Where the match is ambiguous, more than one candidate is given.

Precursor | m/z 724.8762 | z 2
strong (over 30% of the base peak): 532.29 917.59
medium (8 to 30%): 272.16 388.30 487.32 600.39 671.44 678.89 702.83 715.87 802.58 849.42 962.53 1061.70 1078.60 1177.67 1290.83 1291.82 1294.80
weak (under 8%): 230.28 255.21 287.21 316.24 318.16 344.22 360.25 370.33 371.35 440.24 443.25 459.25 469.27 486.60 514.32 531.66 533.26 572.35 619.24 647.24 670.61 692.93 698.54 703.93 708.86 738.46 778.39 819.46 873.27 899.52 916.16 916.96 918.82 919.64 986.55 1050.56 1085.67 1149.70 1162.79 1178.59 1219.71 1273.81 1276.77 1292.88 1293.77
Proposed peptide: not identified
Measured neutral mass: 1447.738 Da

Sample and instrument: The sample originates from Paratrimastix pyriformis. Experimental condition: material: cells; tmt channels: differential centrifugation subcellular fractions (LOPIT). For digestion, trypsin was used. How were the spectra acquired? On Orbitrap Fusion, using CID. Fragment masses are of low resolution, good to about 0.5 m/z.